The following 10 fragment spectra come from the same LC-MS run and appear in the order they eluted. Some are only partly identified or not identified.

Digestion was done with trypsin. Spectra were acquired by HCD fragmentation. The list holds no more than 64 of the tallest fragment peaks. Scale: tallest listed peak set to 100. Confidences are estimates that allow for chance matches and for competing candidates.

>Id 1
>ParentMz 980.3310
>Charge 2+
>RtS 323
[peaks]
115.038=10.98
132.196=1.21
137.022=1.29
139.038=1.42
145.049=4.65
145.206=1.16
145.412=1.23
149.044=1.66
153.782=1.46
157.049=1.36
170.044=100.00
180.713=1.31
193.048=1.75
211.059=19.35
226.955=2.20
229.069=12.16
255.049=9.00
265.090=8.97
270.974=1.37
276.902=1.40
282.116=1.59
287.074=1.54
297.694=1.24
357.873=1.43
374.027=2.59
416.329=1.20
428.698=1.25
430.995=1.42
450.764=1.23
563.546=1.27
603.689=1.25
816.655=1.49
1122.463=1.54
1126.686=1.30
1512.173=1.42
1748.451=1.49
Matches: not identified
Precursor neutral mass: 1958.647 Da

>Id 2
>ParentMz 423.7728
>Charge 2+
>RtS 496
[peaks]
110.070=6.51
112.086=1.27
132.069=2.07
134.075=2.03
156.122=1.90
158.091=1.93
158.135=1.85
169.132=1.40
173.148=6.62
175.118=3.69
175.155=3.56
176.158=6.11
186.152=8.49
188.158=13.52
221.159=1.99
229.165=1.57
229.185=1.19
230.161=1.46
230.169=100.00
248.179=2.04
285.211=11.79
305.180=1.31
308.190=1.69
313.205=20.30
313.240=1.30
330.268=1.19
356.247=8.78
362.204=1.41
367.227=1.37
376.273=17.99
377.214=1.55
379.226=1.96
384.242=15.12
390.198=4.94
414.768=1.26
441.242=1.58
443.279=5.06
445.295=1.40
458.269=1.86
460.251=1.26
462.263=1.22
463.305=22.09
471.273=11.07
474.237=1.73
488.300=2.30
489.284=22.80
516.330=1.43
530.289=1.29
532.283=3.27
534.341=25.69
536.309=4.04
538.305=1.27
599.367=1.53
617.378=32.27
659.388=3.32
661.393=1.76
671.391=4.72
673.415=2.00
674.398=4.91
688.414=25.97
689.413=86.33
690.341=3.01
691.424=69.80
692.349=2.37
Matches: not identified
Precursor neutral mass: 845.531 Da

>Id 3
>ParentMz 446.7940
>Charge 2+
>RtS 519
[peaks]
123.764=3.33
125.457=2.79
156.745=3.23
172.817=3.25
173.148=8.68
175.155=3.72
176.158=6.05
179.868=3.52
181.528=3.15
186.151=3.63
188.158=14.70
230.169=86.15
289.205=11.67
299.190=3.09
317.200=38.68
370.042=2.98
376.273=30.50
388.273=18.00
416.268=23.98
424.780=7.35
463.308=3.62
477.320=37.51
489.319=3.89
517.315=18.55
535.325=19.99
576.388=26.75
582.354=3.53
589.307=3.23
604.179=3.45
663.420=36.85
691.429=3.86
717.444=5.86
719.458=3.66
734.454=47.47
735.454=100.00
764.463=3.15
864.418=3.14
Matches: not identified
Precursor neutral mass: 891.573 Da

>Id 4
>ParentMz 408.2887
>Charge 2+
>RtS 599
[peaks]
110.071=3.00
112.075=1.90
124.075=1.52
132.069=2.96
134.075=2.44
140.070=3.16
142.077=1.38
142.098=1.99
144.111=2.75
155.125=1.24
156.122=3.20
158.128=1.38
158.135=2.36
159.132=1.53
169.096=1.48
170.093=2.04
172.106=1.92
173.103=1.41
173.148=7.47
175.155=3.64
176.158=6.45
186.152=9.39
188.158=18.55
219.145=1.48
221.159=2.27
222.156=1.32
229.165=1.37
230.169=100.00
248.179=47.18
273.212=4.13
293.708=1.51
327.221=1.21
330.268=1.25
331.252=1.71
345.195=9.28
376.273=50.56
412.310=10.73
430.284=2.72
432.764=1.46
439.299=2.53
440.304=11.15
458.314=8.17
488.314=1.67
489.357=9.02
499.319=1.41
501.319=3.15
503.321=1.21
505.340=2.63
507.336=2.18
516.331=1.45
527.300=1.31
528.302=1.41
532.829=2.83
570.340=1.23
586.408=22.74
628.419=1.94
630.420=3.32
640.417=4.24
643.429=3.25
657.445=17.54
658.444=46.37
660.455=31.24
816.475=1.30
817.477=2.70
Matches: no peptide assigned
Precursor neutral mass: 814.563 Da

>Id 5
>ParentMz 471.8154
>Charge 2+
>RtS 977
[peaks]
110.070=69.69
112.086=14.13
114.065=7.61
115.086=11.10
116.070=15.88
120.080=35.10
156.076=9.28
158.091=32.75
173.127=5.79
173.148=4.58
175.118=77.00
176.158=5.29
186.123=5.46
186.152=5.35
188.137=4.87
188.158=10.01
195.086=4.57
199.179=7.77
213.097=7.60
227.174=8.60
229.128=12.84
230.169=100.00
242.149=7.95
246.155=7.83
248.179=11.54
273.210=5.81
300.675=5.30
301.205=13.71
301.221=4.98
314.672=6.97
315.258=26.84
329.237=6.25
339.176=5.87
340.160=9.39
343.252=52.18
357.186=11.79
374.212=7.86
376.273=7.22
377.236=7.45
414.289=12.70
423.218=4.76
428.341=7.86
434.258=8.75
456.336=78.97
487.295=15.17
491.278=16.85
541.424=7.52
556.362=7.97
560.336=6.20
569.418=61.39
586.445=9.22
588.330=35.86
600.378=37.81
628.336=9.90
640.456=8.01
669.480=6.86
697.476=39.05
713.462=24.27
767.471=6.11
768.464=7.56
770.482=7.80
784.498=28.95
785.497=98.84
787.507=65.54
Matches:
* (+229.16)-ILLAGAR (45%)
* (+229.16)-LLLAGAR (40%)
* something else (15%)
Precursor neutral mass: 941.616 Da
Peak assignments (best match):
112.086,Imm-R-NH3
158.091,y1-NH3
175.118,y1
229.128,y2-NH3
230.169,intact tag
242.149,LAG internal
246.155,y2
315.258,a1
343.252,b1
357.186,y4-NH3
374.212,y4
428.341,a2
456.336,b2
487.295,y5
541.424,a3
569.418,b3
600.378,y6
640.456,b4
669.480,a5
697.476,b5

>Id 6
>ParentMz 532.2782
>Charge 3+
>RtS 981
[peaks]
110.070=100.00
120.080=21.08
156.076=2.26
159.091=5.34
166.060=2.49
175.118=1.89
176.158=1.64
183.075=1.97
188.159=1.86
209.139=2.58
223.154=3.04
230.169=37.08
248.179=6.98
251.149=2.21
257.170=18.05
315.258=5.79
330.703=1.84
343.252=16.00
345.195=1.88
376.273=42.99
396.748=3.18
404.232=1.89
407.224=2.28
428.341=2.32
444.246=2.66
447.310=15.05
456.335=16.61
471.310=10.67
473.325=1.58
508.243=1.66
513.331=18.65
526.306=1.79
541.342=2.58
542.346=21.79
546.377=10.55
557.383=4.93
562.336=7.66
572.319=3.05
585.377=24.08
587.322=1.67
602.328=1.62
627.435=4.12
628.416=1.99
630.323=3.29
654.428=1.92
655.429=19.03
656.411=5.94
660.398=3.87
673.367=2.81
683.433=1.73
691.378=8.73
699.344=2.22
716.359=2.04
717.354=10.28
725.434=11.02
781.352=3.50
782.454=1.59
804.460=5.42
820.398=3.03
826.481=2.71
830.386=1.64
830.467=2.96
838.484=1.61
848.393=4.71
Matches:
* (+229.16)-M(+15.99)MWSMHVAK(+229.16) (60%)
* (+229.16)-MM(+15.99)WSMHVAK(+229.16) (35%)
Precursor neutral mass: 1593.813 Da
Peak assignments (best match):
110.070,Imm-H
159.091,Imm-W
230.169,intact tag
376.273,y1
444.246,b2-CH4SO
447.310,y2
508.243,b2
546.377,y3
630.323,b3-CH4SO
683.433,y4
717.354,b4-CH4SO
781.352,b4
848.393,b5-CH4SO
Probable co-eluting peptide: (+229.16)-LQAIHLEGEK(+229.16), charge 3, m/z 532.65; its peaks: b2 471.310, b3 542.346, y3 562.336, b4 655.429, y4 691.378, y5 804.460

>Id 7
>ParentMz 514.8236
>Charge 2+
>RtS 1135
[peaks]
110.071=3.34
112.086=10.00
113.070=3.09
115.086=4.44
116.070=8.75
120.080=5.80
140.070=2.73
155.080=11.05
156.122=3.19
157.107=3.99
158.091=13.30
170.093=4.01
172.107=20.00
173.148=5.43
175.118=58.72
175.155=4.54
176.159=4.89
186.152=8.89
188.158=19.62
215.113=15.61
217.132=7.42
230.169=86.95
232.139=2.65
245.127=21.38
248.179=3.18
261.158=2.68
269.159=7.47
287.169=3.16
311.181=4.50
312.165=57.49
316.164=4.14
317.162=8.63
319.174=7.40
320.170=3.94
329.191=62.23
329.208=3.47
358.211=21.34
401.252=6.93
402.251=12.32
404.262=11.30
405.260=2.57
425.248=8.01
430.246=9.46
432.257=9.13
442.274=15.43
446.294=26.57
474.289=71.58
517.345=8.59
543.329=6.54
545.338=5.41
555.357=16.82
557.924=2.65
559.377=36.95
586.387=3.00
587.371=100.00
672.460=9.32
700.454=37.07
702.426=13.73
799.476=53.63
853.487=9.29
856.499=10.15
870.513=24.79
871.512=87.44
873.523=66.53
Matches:
* (+229.16)-PFIIPGR (90%)
Monoisotopic mass: 1027.6381 Da | Error: -5.3 ppm | Precursor neutral mass: 1027.633 Da | Order not fixed by the main ion series: none
Peak assignments:
112.086,Imm-R-NH3
120.080,Imm-F
155.080,PG internal
157.107,y1-H2O
158.091,y1-NH3
175.118,y1
215.113,y2-NH3
230.169,intact tag
232.139,y2
261.158,FI internal
311.181,y3-H2O
312.165,y3-NH3
329.191,y3
425.248,y4-NH3
442.274,y4
446.294,a2
474.289,b2
555.357,y5
559.377,a3
587.371,b3
672.460,a4
700.454,b4
702.426,y6

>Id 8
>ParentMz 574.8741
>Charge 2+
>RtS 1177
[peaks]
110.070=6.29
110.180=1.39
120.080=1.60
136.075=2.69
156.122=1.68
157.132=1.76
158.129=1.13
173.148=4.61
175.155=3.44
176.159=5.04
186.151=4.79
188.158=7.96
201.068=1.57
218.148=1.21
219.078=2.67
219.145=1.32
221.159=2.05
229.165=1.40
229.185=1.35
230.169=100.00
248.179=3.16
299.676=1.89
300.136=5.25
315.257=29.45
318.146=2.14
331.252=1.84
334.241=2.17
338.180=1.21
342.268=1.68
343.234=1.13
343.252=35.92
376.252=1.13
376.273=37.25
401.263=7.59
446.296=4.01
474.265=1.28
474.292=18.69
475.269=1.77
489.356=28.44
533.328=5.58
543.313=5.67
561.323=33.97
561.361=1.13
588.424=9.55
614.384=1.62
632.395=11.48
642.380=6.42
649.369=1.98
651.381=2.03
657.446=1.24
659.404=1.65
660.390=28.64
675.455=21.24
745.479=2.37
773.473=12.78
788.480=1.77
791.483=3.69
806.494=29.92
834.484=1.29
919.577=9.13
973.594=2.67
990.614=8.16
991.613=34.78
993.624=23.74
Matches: not identified
Precursor neutral mass: 1147.734 Da

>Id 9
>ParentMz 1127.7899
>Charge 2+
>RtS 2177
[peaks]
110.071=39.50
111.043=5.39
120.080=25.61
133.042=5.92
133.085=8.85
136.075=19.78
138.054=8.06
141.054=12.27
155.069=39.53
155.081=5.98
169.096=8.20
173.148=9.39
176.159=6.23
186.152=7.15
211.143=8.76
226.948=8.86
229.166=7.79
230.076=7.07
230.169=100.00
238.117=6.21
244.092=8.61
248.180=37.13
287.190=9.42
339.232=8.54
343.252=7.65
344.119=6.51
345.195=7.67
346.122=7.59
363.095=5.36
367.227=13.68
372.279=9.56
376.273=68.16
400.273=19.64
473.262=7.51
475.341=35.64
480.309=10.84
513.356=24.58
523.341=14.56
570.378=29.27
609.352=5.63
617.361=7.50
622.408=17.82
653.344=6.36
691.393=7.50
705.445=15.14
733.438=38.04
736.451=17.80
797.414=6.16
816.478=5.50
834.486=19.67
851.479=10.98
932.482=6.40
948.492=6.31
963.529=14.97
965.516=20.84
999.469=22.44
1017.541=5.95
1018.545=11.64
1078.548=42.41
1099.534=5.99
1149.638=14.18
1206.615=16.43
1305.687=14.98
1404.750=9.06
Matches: no confident match
Precursor neutral mass: 2253.565 Da
Part of the spectrum fits: (+229.16)-GILGYTEDQVVSC(+57.02)DFNSNSHSSTFDAGAGIALNDNFVK(+229.16), charge 4, m/z 1127.79; its peaks: y1 376.273, b2 400.273, y2 475.341, b4 570.378, y3 622.408, y4 736.451, y5 851.479, b7 963.529, b9 1206.615, b10 1305.687, b11 1404.750

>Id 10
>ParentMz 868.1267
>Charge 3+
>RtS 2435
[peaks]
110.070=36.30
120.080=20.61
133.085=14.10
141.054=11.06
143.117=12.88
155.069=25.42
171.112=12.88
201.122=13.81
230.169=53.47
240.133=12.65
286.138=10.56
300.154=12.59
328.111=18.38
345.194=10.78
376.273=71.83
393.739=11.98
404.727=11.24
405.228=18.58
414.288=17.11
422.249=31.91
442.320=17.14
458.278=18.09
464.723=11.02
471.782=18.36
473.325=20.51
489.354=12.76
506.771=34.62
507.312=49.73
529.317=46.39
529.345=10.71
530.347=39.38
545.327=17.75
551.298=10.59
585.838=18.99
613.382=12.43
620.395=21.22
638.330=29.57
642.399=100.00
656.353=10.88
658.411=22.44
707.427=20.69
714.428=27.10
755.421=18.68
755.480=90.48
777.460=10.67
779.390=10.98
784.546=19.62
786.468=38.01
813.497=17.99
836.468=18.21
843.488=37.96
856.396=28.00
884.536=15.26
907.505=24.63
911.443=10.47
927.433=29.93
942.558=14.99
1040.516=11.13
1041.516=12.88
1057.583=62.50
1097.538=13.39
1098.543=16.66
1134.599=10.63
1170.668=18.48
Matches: no peptide assigned
Precursor neutral mass: 2601.358 Da